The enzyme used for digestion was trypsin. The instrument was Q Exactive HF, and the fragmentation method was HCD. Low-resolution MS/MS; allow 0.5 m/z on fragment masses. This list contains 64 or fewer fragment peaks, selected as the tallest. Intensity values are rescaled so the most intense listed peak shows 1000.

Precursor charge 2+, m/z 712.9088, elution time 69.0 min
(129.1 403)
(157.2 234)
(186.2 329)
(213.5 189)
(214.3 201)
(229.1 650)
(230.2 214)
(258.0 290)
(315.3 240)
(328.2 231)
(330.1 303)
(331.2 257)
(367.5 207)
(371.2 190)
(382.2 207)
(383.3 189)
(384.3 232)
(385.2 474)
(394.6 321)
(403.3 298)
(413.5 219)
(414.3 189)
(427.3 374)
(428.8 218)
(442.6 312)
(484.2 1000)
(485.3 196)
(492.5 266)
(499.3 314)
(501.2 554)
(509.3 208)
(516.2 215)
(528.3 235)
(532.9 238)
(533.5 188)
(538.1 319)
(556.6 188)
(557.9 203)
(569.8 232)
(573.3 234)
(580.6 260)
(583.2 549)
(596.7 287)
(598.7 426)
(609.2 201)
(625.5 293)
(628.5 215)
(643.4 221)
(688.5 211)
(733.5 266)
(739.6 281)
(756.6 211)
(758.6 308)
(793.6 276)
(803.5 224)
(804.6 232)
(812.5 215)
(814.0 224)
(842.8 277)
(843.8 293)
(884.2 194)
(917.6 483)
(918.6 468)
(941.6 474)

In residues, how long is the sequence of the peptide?
14 residues long.

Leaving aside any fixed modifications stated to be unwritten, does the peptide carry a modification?
Yes, report carbamylation on the N-terminus.

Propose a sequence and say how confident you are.
(carb)-LGGNVVVSLEGKPL - fairly confident

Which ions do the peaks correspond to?
129.1 a1, 157.2 b1, 186.2 a2, 229.1 y2, 385.2 b4, 414.3 y4, 484.2 b5, 485.3 b5 isotope, 583.2 b6, 941.6 y9

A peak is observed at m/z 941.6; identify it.
m/z 941.6 represents y9, namely the last 9 residues (VVSLEGKPL), charge 1+.

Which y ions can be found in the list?
y2, y4 and y9.

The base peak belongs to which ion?
It is b5 at m/z 484.2: the first 5 residues (LGGNV), charge 1+.